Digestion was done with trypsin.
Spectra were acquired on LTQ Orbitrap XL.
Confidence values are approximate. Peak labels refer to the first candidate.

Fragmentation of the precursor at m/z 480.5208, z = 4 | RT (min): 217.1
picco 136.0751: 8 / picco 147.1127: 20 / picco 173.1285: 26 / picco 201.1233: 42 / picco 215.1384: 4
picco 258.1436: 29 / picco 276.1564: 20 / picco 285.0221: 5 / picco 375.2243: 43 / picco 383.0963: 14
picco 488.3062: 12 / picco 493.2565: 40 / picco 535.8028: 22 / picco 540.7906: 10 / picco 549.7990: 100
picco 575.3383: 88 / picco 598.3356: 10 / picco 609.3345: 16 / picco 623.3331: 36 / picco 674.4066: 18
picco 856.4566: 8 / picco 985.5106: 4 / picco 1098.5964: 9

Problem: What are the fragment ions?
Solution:
ion	m/z
b9^2	549.7990
y5	575.3383
y3	375.2243
int SL	201.1233
b8^2	493.2565
b10^2	623.3331
y2-H2O	258.1436
int SL-CO	173.1285
y2	276.1564
y1	147.1127
y6	674.4066
y4	488.3062
b9-H2O^2	540.7906
b9	1098.5964
b7	856.4566
b8	985.5106

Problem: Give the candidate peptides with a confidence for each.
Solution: {"NKTNRLEELFVSLVEK": 0.99}

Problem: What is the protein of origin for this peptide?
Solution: ABC transporter-ATP binding subunit (yadG, Q88LN4), residues 288 to 303.

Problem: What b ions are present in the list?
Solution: b7, b8, b9 and b10.

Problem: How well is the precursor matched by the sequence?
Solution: The computed m/z is 480.5204; the error is therefore +0.9 ppm.